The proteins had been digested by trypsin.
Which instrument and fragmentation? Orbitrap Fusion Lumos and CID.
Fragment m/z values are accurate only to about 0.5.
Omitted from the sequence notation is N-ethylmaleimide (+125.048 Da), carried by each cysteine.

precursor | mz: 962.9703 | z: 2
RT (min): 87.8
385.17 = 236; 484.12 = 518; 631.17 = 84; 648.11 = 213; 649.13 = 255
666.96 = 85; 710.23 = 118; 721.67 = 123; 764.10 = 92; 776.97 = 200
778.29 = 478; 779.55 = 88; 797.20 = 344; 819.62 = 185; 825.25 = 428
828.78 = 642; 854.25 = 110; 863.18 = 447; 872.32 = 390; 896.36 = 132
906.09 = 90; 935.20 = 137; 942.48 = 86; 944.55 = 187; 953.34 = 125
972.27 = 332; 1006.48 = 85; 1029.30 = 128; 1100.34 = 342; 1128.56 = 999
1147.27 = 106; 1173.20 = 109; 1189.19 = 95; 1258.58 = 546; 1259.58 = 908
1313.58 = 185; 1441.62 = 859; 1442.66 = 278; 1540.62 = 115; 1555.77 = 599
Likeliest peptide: RVEVPEDFGVGQEITSY (prob. 99%)
Modified residues: none
Molecular formula: C85H129N21O30
Mass error: +2.4 ppm
Explained intensity: 61%
Bond coverage: 11 of 16
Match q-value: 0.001
Protein's organism: Mus musculus
Specificity: one end was not made by the enzyme
Residues the ladder does not order: R1-E3, P5-E6, G11-Q12, E13-I14
Fragment matches: y7 (797.20); y8 +V (896.36); y9 +G (953.34); y10 +F (1100.34); y13 +PED (1441.62); y14 +V (1540.62); b3 +RVE (385.17); b4 +V (484.12); b6 +PE (710.23); b7 +D (825.25); b8 +F (972.27); b9 +G (1029.30); b10 +V (1128.56); b12 +GQ (1313.58); b14 +EI (1555.77); b14++ (778.29); b15++ +T (828.78); b16++ +S (872.32)